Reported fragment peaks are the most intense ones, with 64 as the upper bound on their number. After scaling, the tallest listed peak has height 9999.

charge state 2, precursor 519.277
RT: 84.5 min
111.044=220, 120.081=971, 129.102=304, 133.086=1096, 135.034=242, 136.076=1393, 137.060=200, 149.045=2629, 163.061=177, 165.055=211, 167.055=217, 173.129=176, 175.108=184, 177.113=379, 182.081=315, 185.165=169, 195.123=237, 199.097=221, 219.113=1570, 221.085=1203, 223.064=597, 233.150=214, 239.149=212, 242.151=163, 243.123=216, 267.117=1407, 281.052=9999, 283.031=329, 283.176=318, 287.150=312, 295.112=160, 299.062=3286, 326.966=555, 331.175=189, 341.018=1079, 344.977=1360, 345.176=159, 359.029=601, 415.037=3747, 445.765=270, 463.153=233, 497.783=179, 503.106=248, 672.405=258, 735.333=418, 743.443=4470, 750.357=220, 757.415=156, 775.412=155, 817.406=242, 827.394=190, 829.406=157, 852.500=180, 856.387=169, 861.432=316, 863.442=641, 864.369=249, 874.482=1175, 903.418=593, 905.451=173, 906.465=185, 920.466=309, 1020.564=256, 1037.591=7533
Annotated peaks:
  175.11 y2
  672.41 y6
  743.44 y7
  874.48 y8
  295.11 b2
  750.36 b6
  863.44 b7
  920.47 b8
  267.12 a2
  136.08 imm(Y)
Suggested sequence: YMADRLLGV
Confidence: 99%
Modified residues: none
Chemical formula: C46H76N12O13S
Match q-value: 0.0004
Source protein: Cullin-7 (CUL7, Q14999)
Residues: 1271-1279
Species: Homo sapiens
Neutral mass: 1036.539 Da

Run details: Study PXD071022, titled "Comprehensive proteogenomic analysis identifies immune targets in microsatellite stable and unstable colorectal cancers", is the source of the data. The sample analysed here came from Homo sapiens. Conditions of this sample: material: primary tumor tissue (colon); clinical group: colorectal signet ring cell carcinoma; extract: HLA class I peptides (W6/32 immunoprecipitation). Protease treatment was omitted before the peptides were measured. Instrument used: Orbitrap Ascend.